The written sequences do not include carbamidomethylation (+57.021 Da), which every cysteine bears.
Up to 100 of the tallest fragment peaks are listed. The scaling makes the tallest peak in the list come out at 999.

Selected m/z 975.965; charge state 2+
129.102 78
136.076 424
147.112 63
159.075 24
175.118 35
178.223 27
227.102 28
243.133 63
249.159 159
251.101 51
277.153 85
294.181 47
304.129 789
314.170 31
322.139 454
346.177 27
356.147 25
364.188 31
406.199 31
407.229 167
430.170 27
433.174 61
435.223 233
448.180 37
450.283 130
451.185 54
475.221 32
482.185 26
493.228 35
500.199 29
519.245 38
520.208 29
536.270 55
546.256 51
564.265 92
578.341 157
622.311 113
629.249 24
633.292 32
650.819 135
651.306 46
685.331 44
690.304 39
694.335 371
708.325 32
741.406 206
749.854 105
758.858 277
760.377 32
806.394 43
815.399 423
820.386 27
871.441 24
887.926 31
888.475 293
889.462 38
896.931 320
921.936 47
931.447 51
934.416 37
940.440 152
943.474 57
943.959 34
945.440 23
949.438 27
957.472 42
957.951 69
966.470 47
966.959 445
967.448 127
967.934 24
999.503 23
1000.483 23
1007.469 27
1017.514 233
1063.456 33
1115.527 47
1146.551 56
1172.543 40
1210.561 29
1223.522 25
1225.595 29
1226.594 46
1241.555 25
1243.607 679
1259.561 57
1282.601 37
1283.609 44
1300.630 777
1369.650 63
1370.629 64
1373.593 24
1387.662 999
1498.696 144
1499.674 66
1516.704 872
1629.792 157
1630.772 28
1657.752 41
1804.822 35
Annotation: 147.112 is y1; 294.181 is y2; 450.283 is y3; 578.341 is y4; 741.406 is y5; 888.475 is y6; 1017.514 is y7; 1146.551 is y8; 1243.607 is y9; 622.311 is y9++; 1300.630 is y10; 650.819 is y10++; 1387.662 is y11; 694.335 is y11++; 1516.704 is y12; 758.858 is y12++; 1629.792 is y13; 815.399 is y13++; 896.931 is y14++; 940.440 is y15++; 159.075 is b2; 322.139 is b3; 435.223 is b4; 564.265 is b5; 651.306 is b6; 708.325 is b7; 934.416 is b9; 1063.456 is b10; 1373.593 is b12; 1657.752 is b14; 1804.822 is b15; 129.102 is y1-H2O; 277.153 is y2-NH3; 871.441 is y6-NH3; 999.503 is y7-H2O; 1000.483 is y7-NH3; 1225.595 is y9-H2O; 1226.594 is y9-NH3; 1283.609 is y10-NH3; 1369.650 is y11-H2O; 1370.629 is y11-NH3; 685.331 is y11-H2O++; 1498.696 is y12-H2O; 1499.674 is y12-NH3; 749.854 is y12-H2O++; 806.394 is y13-H2O++; 887.926 is y14-H2O++; 931.447 is y15-H2O++; 304.129 is b3-H2O; 546.256 is b5-H2O; 633.292 is b6-H2O; 690.304 is b7-H2O; 407.229 is a4; 536.270 is a5; 966.959 is precursor-H2O++; 967.448 is precursor-NH3++; 227.102 is PE internal; 243.133 is IE internal; 251.101 is SY internal; 346.177 is SYI-H2O internal; 356.147 is PEE internal; 364.188 is SYI internal; 406.199 is YIE internal; 493.228 is SYIE internal; 136.076 is Imm-Y
Suggested sequence: ASYIESGPEEFYQRFK
ID confidence: almost certain, 99%
Explained intensity: 89% | Backbone bonds with an ion: 15 of 15 | Measured neutral mass: 1949.915 Da | Stretches of unproven order: none

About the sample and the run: The sample: run type: standard. Precursors were fragmented using HCD. The sample consists of synthetic peptides.